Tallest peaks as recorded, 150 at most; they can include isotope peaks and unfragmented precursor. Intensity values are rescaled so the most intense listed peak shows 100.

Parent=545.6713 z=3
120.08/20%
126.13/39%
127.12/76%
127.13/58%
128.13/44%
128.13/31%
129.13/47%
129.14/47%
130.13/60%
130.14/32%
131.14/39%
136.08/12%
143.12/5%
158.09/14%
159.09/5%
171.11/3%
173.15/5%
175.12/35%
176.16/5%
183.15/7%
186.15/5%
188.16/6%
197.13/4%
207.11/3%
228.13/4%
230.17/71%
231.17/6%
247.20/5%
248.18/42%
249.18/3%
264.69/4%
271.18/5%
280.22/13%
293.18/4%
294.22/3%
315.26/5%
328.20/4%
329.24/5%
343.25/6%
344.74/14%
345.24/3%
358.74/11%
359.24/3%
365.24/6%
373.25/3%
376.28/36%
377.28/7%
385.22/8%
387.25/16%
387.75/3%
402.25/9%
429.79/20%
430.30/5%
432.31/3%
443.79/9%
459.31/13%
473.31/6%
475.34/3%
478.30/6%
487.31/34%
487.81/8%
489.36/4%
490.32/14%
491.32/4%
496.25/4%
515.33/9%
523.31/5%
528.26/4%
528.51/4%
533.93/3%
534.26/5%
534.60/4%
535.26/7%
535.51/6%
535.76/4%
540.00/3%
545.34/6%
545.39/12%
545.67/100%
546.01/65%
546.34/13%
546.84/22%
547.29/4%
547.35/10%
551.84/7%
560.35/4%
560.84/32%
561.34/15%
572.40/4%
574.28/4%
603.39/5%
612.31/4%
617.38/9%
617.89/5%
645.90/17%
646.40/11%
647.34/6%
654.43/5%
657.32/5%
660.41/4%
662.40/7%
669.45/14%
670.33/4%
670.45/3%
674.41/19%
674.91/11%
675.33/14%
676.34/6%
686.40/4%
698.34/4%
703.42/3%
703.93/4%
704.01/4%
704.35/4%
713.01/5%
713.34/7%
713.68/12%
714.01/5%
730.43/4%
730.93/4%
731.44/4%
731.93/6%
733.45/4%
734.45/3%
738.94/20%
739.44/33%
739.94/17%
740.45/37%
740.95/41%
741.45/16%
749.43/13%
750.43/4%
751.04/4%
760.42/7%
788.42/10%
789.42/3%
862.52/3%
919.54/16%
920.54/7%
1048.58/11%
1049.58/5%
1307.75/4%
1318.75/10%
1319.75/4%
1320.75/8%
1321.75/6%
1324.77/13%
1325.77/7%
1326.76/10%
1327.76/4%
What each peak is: 175.12: y1 +R, 402.25: y4 +GGL, 515.33: y5 +L, 662.40: y6 +F, 749.43: y7 +S, 862.52: y8 +L, 919.54: y9 +G, 1048.58: y10 +E, 294.22: b1^2 +[+229.1629]-K[+229.1629], 358.74: b2^2 +E, 387.25: b3^2 +G, 443.79: b4^2 +L, 487.31: b5^2 +S, 560.84: b6^2 +F, 617.38: b7^2 +L, 645.90: b8^2 +G, 674.41: b9^2 +G, 158.09: y1-17, 271.18: y2-17, 328.20: y3-17, 385.22: y4-17, 478.30: b5-18^2, 551.84: b6-18^2, 540.00: parent-17^3, 545.67: parent^3, 228.13: internal LGG, 120.08: imm(F), 230.17: whole tag, 126.13: tag reporter, 127.12: tag reporter, 127.13: tag reporter, 128.13: tag reporter, 128.13: tag reporter, 129.13: tag reporter, 129.14: tag reporter, 130.13: tag reporter, 130.14: tag reporter, 131.14: tag reporter, 231.17: whole tag iso1, 359.24: b2^2 iso1, 387.75: b3^2 iso1, 487.81: b5^2 iso1, 546.01: parent^3 iso1, 546.34: parent^3 iso2, 561.34: b6^2 iso1, 617.89: b7^2 iso1, 646.40: b8^2 iso1, 674.91: b9^2 iso1, 750.43: y7 iso1, 920.54: y9 iso1, 1049.58: y10 iso1
Assignment: [+229.1629]-K[+229.1629]EGLSFLGGLR [high, 99%]
Mods: a TMT 6/10/11-plex tag on the N-terminus and a TMT 6/10/11-plex tag on K1
Chemical formula: C69[13C]8H129N17[15N]2O19
Calculated monoisotopic mass: 1633.9921 Da
Precursor mass error: -0.0 ppm
Source protein: Rab11 family-interacting protein 1 (RAB11FIP1, Q6WKZ4)
Taxon: Homo sapiens
Neutral mass: 1633.992 Da
Order not shown by the fragments: none

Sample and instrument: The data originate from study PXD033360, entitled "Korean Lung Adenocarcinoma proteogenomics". organism=Homo sapiens. Enzyme: trypsin. For these measurements the instrument was Q Exactive and fragmentation was done by HCD.